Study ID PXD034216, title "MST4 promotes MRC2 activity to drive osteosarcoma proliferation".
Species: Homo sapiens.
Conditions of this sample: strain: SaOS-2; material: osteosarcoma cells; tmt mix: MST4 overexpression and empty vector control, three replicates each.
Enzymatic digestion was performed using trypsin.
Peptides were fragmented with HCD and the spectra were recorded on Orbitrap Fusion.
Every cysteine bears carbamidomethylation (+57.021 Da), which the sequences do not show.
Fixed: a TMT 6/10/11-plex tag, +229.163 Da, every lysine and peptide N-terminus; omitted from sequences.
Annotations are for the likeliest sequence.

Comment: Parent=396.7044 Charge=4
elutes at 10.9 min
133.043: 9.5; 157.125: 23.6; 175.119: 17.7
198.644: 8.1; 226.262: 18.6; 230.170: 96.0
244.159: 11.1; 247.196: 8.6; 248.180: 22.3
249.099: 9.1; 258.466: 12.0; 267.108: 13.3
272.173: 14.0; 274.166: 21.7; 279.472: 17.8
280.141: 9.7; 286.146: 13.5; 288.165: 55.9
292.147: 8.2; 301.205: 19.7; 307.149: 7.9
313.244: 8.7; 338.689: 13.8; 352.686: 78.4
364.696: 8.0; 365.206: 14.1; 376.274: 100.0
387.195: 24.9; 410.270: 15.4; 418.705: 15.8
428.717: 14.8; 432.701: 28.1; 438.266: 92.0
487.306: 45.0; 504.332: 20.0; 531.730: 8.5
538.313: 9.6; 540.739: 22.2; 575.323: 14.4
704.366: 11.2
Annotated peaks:
133.04 imm. C(cam)
230.17 cleaved tag
244.16 y2-NH3++
249.10 int. HE-H2O
267.11 int. HE
288.17 b3++
301.21 b1
352.69 b4++
376.27 y1
410.27 a2
432.70 b5++
438.27 b2
487.31 y2-NH3
504.33 y2
531.73 b7-H2O++
540.74 b7++
575.32 b3
704.37 b4
Leading candidate: AHHECTDQK
Probability: 0.99
Calculated mass: 1582.7928 Da | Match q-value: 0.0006 | Protein match: Repulsive guidance molecule B (RGMB, Q6NW40) | Organism: Homo sapiens | Precursor neutral mass: 1582.788 Da